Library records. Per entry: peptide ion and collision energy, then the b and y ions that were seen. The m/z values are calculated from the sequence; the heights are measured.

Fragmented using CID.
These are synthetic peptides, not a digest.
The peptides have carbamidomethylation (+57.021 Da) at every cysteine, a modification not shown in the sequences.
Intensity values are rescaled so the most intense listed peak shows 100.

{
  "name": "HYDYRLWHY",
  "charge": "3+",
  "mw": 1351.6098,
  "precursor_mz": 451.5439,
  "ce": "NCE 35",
  "Mz": [160.074, 182.081, 253.113, 301.130, 319.140, 368.164, 387.706, 416.156, 424.706, 469.238, 505.219, 517.746, 526.751, 579.220, 586.275, 608.283, 618.303, 735.321, 774.405, 848.405, 937.468, 1034.484, 1052.495],
  "intensity": [0.1, 2.6, 0.3, 2.7, 1.2, 0.5, 3.7, 35.3, 0.4, 100.0, 0.3, 1.0, 1.3, 0.2, 9.4, 2.2, 0.4, 0.1, 0.3, 0.1, 0.1, 0.4, 0.1],
  "ion": ["y2^2", "y1", "y3^2", "b2", "y2", "b5^2", "y5^2", "b3", "b6^2", "y6^2", "y3", "b7^2", "y7^2", "b4", "b8^2", "y8^2", "y4", "b5", "y5", "b6", "y6", "b7", "y7"]
}

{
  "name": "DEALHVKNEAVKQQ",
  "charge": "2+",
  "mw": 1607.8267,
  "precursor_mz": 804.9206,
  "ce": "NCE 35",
  "Mz": [245.077, 275.135, 316.114, 397.214, 403.230, 429.198, 454.235, 502.298, 518.757, 522.296, 554.275, 566.257, 573.336, 590.825, 603.809, 647.367, 665.325, 667.857, 682.886, 702.378, 731.886, 747.407, 793.420, 816.421, 907.463, 944.516, 1036.506, 1043.584, 1107.543, 1180.643, 1206.611, 1293.727, 1334.706, 1364.765, 1462.765, 1493.807],
  "intensity": [3.0, 5.1, 6.2, 0.2, 20.9, 1.6, 0.2, 7.0, 0.5, 0.6, 1.4, 18.4, 6.5, 11.6, 4.8, 8.0, 40.1, 16.1, 22.1, 4.1, 100.0, 28.0, 4.9, 7.2, 2.7, 26.9, 10.0, 16.8, 14.4, 11.2, 51.9, 0.4, 32.4, 0.1, 1.1, 0.1],
  "ion": ["b2", "y2", "b3", "b7^2", "y3", "b4", "b8^2", "y4", "b9^2", "y9^2", "b10^2", "b5", "y5", "y10^2", "b11^2", "y11^2", "b6", "b12^2", "y12^2", "y6", "b13^2", "y13^2", "b7", "y7", "b8", "y8", "b9", "y9", "b10", "y10", "b11", "y11", "b12", "y12", "b13", "y13"]
}

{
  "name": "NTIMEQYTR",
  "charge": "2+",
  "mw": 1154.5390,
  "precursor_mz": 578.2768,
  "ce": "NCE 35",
  "Mz": [175.119, 216.098, 276.167, 284.148, 329.182, 348.669, 414.189, 439.230, 460.222, 470.731, 521.255, 567.289, 589.265, 696.331, 717.324, 827.372, 880.387, 940.456, 981.435, 1041.503],
  "intensity": [2.0, 15.3, 7.9, 1.4, 23.7, 0.2, 1.2, 10.3, 9.6, 8.7, 4.4, 11.0, 1.3, 29.2, 4.0, 100.0, 6.0, 53.4, 3.7, 0.4],
  "ion": ["y1", "b2", "y2", "y4^2", "b3", "y5^2", "y6^2", "y3", "b4", "y7^2", "y8^2", "y4", "b5", "y5", "b6", "y6", "b7", "y7", "b8", "y8"]
}

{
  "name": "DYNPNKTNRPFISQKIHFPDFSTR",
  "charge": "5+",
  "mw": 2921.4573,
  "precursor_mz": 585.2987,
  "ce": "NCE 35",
  "Mz": [175.119, 182.103, 255.637, 276.167, 279.098, 313.151, 336.163, 361.677, 363.199, 368.512, 373.858, 393.140, 416.556, 417.193, 435.211, 449.886, 474.215, 487.581, 488.253, 490.193, 503.741, 510.267, 516.592, 552.265, 559.278, 560.283, 600.791, 601.976, 604.236, 607.321, 624.330, 625.294, 659.355, 674.326, 688.359, 697.369, 722.347, 730.868, 731.052, 731.875, 732.331, 773.750, 788.418, 805.073, 811.764, 833.379, 838.413, 844.115, 861.952, 869.415, 902.460, 910.478, 916.789, 936.484, 988.529, 1006.474, 1027.532, 1045.550, 1103.523, 1119.558, 1200.576, 1217.143, 1247.653, 1265.669, 1462.744],
  "intensity": [3.6, 0.6, 3.5, 2.7, 11.0, 1.7, 0.7, 100.0, 16.5, 1.6, 1.7, 4.8, 3.2, 3.4, 23.5, 2.3, 2.6, 2.3, 8.4, 5.3, 10.8, 54.7, 4.0, 14.2, 14.1, 15.4, 3.7, 3.8, 85.0, 9.1, 6.3, 48.9, 7.4, 28.6, 10.3, 18.0, 72.1, 14.3, 14.3, 37.6, 13.6, 19.5, 3.3, 17.2, 7.7, 2.5, 8.5, 4.0, 2.4, 6.6, 2.3, 3.7, 0.6, 0.8, 0.7, 3.1, 0.9, 0.1, 0.5, 0.9, 0.2, 0.1, 0.2, 0.1, 0.1],
  "ion": ["y1", "y3^2", "y4^2", "y2", "b2", "y5^2", "y8^3", "y6^2", "y3", "b9^3", "y9^3", "b3", "y10^3", "b7^2", "y7^2", "b11^3", "b8^2", "b12^3", "y12^3", "b4", "y8^2", "y4", "b13^3", "b9^2", "b14^3", "y9^2", "b10^2", "b15^3", "b5", "y15^3", "y10^2", "y5", "y16^3", "b11^2", "y11^2", "y17^3", "y6", "b12^2", "y18^3", "y12^2", "b6", "y19^3", "y13^2", "b20^3", "y20^3", "b7", "b14^2", "y21^3", "y14^2", "y7", "b15^2", "y15^2", "b23^3", "y23^3", "y16^2", "y8", "b17^2", "y17^2", "b9", "y9", "b10", "y20^2", "y10", "y21^2", "y12"]
}

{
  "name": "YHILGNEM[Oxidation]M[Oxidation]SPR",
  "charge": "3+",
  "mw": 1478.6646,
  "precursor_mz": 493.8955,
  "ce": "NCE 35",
  "Mz": [175.119, 180.106, 207.610, 253.623, 264.152, 272.172, 301.130, 327.141, 349.685, 359.204, 391.662, 414.206, 414.214, 448.684, 477.194, 487.724, 506.239, 527.298, 533.736, 561.241, 584.319, 590.278, 604.757, 653.275, 653.284, 698.362, 782.317, 827.405, 896.360, 953.382, 974.440, 1121.475, 1208.507],
  "intensity": [5.7, 0.2, 0.5, 11.2, 0.5, 42.1, 28.4, 49.8, 4.2, 65.5, 46.2, 58.5, 58.5, 21.0, 56.9, 51.7, 100.0, 45.0, 24.2, 49.2, 22.1, 27.6, 19.0, 53.7, 53.7, 57.8, 5.6, 25.1, 0.1, 0.7, 3.6, 0.2, 0.1],
  "ion": ["y1", "y3^2", "b3^2", "y4^2", "b4^2", "y2", "b2", "y5^2", "b6^2", "y3", "y6^2", "b7^2", "b3", "y7^2", "y8^2", "b8^2", "y4", "b4", "y9^2", "b9^2", "b5", "y10^2", "b10^2", "y5", "b11^2", "b6", "y6", "b7", "y7", "y8", "b8", "b9", "b10"]
}

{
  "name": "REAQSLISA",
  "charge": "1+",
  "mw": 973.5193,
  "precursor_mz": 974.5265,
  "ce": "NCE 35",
  "Mz": [286.151, 357.188, 403.255, 485.247, 490.287, 572.279, 685.363, 689.383, 798.447, 818.425, 885.479],
  "intensity": [5.8, 8.9, 1.1, 17.6, 1.4, 17.2, 24.8, 2.1, 49.9, 2.9, 100.0],
  "ion": ["b2", "b3", "y4", "b4", "y5", "b5", "b6", "y7", "b7", "y8", "b8"]
}

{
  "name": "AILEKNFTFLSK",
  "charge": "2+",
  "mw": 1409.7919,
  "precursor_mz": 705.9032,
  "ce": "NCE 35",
  "Mz": [234.145, 298.213, 347.229, 427.255, 492.779, 494.297, 532.792, 555.350, 557.301, 589.334, 595.345, 613.843, 669.393, 670.385, 742.413, 816.461, 856.456, 917.509, 984.551, 1064.578, 1113.594, 1177.662, 1226.678, 1264.694],
  "intensity": [12.9, 6.7, 9.0, 11.2, 10.5, 13.1, 1.2, 3.9, 9.9, 1.5, 16.1, 100.0, 8.5, 12.5, 15.6, 5.1, 74.8, 5.8, 50.5, 9.9, 35.4, 17.0, 21.3, 7.8],
  "ion": ["y2", "b3", "y3", "b4", "y8^2", "y4", "b9^2", "b5", "y9^2", "b10^2", "y5", "y10^2", "b6", "y11^2", "y6", "b7", "y7", "b8", "y8", "b9", "y9", "b10", "y10", "b11"]
}

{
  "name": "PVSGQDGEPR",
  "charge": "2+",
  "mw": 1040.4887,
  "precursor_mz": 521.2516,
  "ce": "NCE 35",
  "Mz": [175.119, 197.128, 272.172, 284.160, 287.135, 351.164, 401.214, 458.236, 469.241, 573.263, 584.267, 758.343, 770.332, 845.375, 867.384, 944.443],
  "intensity": [20.4, 17.9, 45.5, 9.3, 1.2, 2.2, 7.0, 14.5, 16.5, 10.4, 25.8, 20.1, 36.6, 100.0, 22.8, 5.5],
  "ion": ["y1", "b2", "y2", "b3", "y5^2", "y6^2", "y3", "y4", "b5", "y5", "b6", "y7", "b8", "y8", "b9", "y9"]
}

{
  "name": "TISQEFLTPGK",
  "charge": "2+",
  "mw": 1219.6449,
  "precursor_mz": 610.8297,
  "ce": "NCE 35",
  "Mz": [204.134, 215.139, 258.163, 301.187, 302.171, 396.219, 402.235, 430.230, 460.248, 503.764, 515.319, 559.272, 560.306, 662.387, 706.341, 791.430, 819.425, 919.488, 920.472, 1006.520, 1017.525, 1074.547],
  "intensity": [2.8, 13.7, 0.1, 66.5, 5.7, 0.1, 58.3, 1.8, 0.4, 27.8, 8.3, 7.0, 2.1, 12.9, 5.8, 14.1, 26.1, 9.3, 41.7, 100.0, 1.0, 2.9],
  "ion": ["y2", "b2", "y5^2", "y3", "b3", "y7^2", "y4", "b4", "y8^2", "y9^2", "y5", "b5", "y10^2", "y6", "b6", "y7", "b7", "y8", "b8", "y9", "b9", "b10"]
}

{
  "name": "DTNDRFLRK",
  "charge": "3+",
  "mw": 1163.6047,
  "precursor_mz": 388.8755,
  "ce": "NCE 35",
  "Mz": [147.113, 208.653, 217.082, 303.214, 331.125, 375.164, 416.298, 417.751, 431.706, 446.152, 474.772, 509.757, 525.296, 563.366, 602.253, 719.468, 749.321, 834.494, 862.405],
  "intensity": [0.7, 0.2, 6.7, 1.5, 0.7, 1.1, 2.5, 16.6, 0.2, 2.1, 100.0, 10.4, 12.2, 1.7, 0.7, 0.1, 0.2, 0.1, 0.1],
  "ion": ["y1", "y3^2", "b2", "y2", "b3", "b6^2", "y3", "y6^2", "b7^2", "b4", "y7^2", "b8^2", "y8^2", "y4", "b5", "y5", "b6", "y6", "b7"]
}